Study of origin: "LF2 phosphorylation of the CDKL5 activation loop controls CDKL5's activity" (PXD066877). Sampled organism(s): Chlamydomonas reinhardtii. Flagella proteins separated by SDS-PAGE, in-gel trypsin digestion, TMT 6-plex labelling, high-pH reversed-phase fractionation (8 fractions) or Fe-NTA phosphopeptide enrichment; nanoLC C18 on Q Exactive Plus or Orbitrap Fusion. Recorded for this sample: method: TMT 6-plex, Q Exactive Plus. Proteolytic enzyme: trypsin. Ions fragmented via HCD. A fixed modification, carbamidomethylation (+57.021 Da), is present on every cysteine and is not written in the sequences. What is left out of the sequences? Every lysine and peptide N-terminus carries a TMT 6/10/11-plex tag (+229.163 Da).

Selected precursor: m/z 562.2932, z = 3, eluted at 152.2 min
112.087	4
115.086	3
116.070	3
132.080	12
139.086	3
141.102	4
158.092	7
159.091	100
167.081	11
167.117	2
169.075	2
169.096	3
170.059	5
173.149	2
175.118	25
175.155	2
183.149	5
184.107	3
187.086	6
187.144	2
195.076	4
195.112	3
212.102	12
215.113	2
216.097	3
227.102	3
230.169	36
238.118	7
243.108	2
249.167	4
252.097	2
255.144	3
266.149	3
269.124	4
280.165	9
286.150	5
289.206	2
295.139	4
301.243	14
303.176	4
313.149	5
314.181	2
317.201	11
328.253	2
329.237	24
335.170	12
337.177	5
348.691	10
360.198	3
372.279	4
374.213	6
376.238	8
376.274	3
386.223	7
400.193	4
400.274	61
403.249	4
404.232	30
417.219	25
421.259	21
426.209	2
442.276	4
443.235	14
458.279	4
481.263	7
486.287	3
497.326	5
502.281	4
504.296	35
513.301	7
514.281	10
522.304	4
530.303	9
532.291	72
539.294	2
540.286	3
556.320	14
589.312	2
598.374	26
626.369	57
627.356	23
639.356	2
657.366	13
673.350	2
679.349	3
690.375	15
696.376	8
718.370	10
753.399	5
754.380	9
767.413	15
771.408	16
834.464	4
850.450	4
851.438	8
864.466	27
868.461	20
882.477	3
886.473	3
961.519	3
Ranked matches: {"VAPEPPAS(ph)PLGGGAR": "99%"}
Mods: phosphorylation on S8; Elemental formula: C68[13C]4H119N19[15N]O24P; Intensity explained: 39%; Bond coverage: 10 of 14; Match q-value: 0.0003; Taxon: Chlamydomonas reinhardtii; Neutral mass: 1683.858 Da; Residues whose order the peaks leave open: P5-S8, G13-A14
Identified fragments: b2 at 400.274, b4 at 626.369, whole tag at 230.169, y10-H3PO4 at 864.466, a4 at 598.374, y1 at 175.118, y5 at 417.219, b1 at 329.237, y7 at 627.356, y9-H3PO4 at 767.413, a1 at 301.243, y8-H3PO4²⁺ at 348.691, y6 at 530.303, y8-H3PO4 at 696.376, y1-NH3 at 158.092, y11-H3PO4²⁺ at 481.263, y3-NH3 at 286.150, b3 at 497.326, a2 at 372.279, y3 at 303.176, imm R-NH3 at 112.087, y5-NH3 at 400.193, y4 at 360.198, y11-H3PO4 at 961.519, int PPA at 266.149, int GGGA at 243.108, y7²⁺ at 314.181